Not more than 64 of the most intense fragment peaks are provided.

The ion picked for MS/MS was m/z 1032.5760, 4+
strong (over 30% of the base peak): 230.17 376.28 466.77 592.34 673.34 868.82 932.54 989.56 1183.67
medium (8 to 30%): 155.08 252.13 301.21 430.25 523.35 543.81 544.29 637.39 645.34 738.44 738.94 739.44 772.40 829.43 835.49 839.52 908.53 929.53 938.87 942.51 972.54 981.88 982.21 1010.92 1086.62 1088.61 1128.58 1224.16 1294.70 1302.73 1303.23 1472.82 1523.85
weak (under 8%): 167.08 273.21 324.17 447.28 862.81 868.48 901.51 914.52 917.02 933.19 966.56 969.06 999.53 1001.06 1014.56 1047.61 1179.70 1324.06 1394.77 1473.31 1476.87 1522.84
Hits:
  [TMT6plex]-AENEVGIGEPSLPSR[Deamidated]PVVAK[TMT6plex]DPIEPPGPPTNFK[TMT6plex]: 50%
  [TMT6plex]-AENEVGIGEPSLPSRPVVAK[TMT6plex]DPIEPPGPPTNFK[TMT6plex] at M+1: 35%
Protein: Titin (Ttn, A2ASS6)
Location: 20261-20293
Taxon: Mus musculus
Interpreted peaks for the leading candidate:
  155.08 internal PG
  230.17 cleaved tag
  252.13 internal PPG
  273.21 a1+
  301.21 b1+
  376.28 y1+
  430.25 b2+
  466.77 y6++
  523.35 y2+
  543.81 y8++
  544.29 b3+
  592.34 y9++
  637.39 y3+
  645.34 a4+
  673.34 b4+
  738.44 y4+
  772.40 b5+
  829.43 b6+
  835.49 y5+
  839.52 internal PVVAK[TMT6plex]D
  914.52 a7+
  932.54 y6+
  942.51 b7+
  972.54 y7-NH3+
  982.21 b24+++
  989.56 y7+
  999.53 b8+
  1014.56 b25+++
  1086.62 y8+
  1128.58 b9+
  1183.67 y9+
  1294.70 y10-H2O+
  1303.23 b21++
  1522.84 y12+
  1523.85 y12+ iso1

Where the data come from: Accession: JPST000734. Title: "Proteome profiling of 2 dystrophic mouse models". Species: Mus musculus. Recorded for this sample: strain: C57BL/6 background; material: tibialis anterior muscle; health: mixed: healthy and Duchenne muscular dystrophy models; time: 16 weeks of age; multiplexed genotypes: wild type, mdx, mdx52 (3 mice each); fraction: IEF fraction 60. The proteins were cleaved with trypsin. Acquisition details: instrument Q Exactive, fragmentation HCD.